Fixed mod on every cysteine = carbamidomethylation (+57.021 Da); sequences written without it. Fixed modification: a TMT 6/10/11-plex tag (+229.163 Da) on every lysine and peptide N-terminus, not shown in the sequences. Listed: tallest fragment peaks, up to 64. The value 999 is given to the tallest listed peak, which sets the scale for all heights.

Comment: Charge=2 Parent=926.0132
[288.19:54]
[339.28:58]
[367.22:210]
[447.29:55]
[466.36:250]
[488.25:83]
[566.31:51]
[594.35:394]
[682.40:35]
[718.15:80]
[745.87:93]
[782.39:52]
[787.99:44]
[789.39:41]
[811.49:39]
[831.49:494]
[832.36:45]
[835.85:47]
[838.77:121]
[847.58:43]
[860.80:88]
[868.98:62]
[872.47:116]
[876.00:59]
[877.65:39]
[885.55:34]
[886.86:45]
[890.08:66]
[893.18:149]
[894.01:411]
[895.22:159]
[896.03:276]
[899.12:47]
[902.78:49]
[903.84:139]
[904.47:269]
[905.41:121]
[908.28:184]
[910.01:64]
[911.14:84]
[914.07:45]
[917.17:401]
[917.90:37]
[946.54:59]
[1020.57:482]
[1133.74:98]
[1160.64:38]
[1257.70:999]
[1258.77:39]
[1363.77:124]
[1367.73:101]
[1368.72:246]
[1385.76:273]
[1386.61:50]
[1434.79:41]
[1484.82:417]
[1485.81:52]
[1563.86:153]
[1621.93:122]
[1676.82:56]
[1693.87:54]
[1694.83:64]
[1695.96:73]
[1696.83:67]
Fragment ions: [(288.19, "y2"), (339.28, "a1"), (367.22, "b1"), (466.36, "b2"), (488.25, "y4"), (566.31, "a3"), (594.35, "b3"), (682.40, "b10(2+)"), (718.15, "b11(2+)"), (782.39, "b12(2+)"), (831.49, "y7"), (832.36, "y7 isotope"), (877.65, "a6"), (917.17, "p-H2O(2+)"), (946.54, "y8"), (1020.57, "b7"), (1133.74, "b8"), (1160.64, "y10"), (1257.70, "y11"), (1258.77, "y11 isotope"), (1363.77, "b10"), (1367.73, "y12-H2O"), (1368.72, "y12-NH3"), (1385.76, "y12"), (1386.61, "y12 isotope"), (1434.79, "b11"), (1484.82, "y13"), (1485.81, "y13 isotope"), (1563.86, "b12"), (1676.82, "b13")]
Best candidate: HVQPTLDLTEAELR
Chance of being right: 99%
Mods: only the fixed ones
Calculated monoisotopic mass: 1850.0101 Da
Precursor mass error: +1.0 ppm
Explained intensity: 62%
Backbone bonds with an ion: 11 of 13
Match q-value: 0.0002
Source protein: Chondroitin sulfate proteoglycan 4 (Cspg4, Q8VHY0)
Protein positions: 452-465
Species: Mus musculus
Observed mass: 1850.012 Da

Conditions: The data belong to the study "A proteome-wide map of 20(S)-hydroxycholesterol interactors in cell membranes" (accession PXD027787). organism=Mus musculus. A biotinylated, photoreactive chemoproteomics probe mimicking the osteogenic oxysterol 20(S)-hydroxycholesterol was used to map its protein interactors in membranes of living mouse fibroblasts. Probe pulldowns with competition by 20(S)-hydroxycholesterol and related sterols were quantified by TMT multiplexing or label-free analysis. Recorded for this sample: strain: NIH3T3; material: cell lysate; extract: biotinylated 20(S)-hydroxycholesterol probe pulldown; method: TMT6plex labelling, real-time search. The protease used was trypsin. How were the ions fragmented? By CID. MS2 resolution: low (0.5 m/z tolerance).